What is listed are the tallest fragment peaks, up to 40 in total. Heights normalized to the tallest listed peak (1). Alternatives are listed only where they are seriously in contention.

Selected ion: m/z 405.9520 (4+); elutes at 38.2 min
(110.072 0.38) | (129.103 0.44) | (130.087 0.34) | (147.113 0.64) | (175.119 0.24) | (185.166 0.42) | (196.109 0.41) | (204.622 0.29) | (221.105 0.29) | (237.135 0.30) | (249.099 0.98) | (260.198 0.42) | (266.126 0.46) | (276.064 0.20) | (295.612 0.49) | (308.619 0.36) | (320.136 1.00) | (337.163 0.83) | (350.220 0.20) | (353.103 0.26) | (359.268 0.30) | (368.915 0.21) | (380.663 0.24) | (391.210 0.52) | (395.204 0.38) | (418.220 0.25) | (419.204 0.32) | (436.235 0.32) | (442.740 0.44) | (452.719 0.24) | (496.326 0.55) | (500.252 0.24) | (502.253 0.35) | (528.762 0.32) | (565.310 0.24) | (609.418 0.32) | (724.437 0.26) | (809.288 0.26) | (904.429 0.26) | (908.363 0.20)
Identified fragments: 110.07 is imm H; 129.10 is y1-H2O; 130.09 is y1-NH3; 147.11 is y1; 237.14 is int. HV; 249.10 is b2-NH3; 260.20 is y2; 266.13 is b2; 276.06 is int. DC[+57.0215]; 320.14 is b3-NH3; 337.16 is b3; 350.22 is int. IHV; 359.27 is y3; 418.22 is b4-H2O; 419.20 is b4-NH3; 436.24 is b4; 442.74 is y7++; 496.33 is y4; 500.25 is y8++; 528.76 is y9++; 724.44 is y6
Likeliest peptide: QHAVEGDC[+57.0215]DIHVLK
Certainty: 99%
Modified residues: carbamidomethylation on C8
Theoretical neutral mass: 1619.7726 Da
Bonds covered: 11 of 13
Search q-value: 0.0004
Protein: Alpha-2-HS-glycoprotein (AHSG, P12763)
Taxon: Bos taurus
Residues the ladder does not order: Q1-H2, D9-I10

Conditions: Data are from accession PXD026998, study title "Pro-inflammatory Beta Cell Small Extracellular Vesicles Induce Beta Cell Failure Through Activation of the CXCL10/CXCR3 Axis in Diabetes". Material from Mus musculus was analysed. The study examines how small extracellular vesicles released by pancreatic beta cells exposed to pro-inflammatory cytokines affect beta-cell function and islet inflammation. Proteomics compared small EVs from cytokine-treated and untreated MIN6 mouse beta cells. Recorded for this sample: strain: MIN6; material: small extracellular vesicles from beta cells; treatment: pro-inflammatory cytokines. Protease used: trypsin. Mass spectrometer Orbitrap Fusion Lumos, fragmentation HCD.